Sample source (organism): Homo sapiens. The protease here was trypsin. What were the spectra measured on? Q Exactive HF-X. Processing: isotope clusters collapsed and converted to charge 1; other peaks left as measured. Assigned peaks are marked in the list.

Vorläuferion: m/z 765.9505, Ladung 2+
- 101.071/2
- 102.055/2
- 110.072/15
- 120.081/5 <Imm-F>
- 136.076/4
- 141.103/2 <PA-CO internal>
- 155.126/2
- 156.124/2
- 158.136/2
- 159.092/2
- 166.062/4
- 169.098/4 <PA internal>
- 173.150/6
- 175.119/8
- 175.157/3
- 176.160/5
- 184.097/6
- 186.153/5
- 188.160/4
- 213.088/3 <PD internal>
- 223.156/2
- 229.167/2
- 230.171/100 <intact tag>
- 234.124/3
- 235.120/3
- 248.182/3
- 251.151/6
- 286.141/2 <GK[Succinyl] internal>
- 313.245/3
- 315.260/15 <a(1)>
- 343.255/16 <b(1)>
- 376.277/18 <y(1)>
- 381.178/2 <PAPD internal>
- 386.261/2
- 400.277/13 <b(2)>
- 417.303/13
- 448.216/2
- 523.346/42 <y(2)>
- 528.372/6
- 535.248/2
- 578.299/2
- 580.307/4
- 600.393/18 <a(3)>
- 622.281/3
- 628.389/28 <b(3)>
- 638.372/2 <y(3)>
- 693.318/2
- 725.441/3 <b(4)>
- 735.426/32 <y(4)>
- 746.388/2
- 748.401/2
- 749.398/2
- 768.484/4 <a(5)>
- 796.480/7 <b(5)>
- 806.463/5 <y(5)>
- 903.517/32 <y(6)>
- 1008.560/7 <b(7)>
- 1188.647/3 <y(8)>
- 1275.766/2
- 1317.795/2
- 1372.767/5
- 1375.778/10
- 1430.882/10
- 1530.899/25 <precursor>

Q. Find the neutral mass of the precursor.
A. Result 1529.886 Da; calc: (m/z − 1.00728) × 2.

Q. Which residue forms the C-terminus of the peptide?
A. K (lysine).

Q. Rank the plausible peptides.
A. [TMT6plex]-IGK[Succinyl]PAPDFK[TMT6plex] - 90%

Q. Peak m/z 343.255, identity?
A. The ion observed at m/z 343.255 is b(1). It represents the first residue (I), charge 1+.

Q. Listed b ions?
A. b1, b2, b3, b4, b5 and b7.

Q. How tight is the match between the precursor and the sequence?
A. Computed m/z 765.9502, giving +0.3 ppm error.

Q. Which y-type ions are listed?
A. y1, y2, y3, y4, y5, y6 and y8.